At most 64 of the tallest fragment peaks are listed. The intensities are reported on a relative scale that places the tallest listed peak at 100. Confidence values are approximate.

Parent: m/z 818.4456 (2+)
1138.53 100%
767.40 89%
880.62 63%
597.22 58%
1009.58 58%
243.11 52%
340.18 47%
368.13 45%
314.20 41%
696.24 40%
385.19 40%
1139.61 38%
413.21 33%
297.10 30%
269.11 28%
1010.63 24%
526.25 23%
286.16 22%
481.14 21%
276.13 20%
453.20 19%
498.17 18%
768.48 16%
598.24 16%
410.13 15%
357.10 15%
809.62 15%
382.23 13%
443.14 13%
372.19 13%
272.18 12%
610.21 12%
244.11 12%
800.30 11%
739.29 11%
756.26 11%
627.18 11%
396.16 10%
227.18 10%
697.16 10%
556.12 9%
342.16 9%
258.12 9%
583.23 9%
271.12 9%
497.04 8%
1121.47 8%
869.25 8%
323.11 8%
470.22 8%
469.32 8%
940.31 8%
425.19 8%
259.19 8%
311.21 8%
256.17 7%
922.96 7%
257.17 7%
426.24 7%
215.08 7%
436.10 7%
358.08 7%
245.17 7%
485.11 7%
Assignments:
276.13 → y2
413.21 → y3
526.25 → y4
597.22 → y5
696.24 → y6
767.40 → y7
880.62 → y8
1009.58 → y9
1138.53 → y10
243.11 → b3
314.20 → b4
385.19 → b5
498.17 → b6
627.18 → b7
756.26 → b8
940.31 → b10
258.12 → y2-18
396.16 → y3-17
297.10 → b4-17
368.13 → b5-17
481.14 → b6-17
610.21 → b7-17
739.29 → b8-17
215.08 → a3
286.16 → a4
357.10 → a5
470.22 → a6
809.62 → p-18^2
598.24 → y5 M+1
697.16 → y6 M+1
768.48 → y7 M+1
1010.63 → y9 M+1
1139.61 → y10 M+1
Proposed peptide: AGNAALEEIAVALHTR
Match probability: 0.99
Could also be: none
Formula: C70H118N22O23; Explained intensity: 74%; Bonds covered: 12 of 15; Order not fixed by the main ion series: A1-N3, T15-R16

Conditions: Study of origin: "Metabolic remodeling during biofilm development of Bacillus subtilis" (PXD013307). Sampled organism(s): Bacillus subtilis subsp. subtilis NCIB 3610 = ATCC 6051 = DSM 10. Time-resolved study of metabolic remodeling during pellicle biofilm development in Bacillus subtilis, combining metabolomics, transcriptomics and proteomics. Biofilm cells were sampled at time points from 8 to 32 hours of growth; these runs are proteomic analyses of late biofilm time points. Experimental condition: strain: NCIB 3610; material: pellicle biofilm cells; time: 32 h. Digestion: trypsin. Fragmentation mode: HCD. MS2 resolution: low (0.5 m/z tolerance).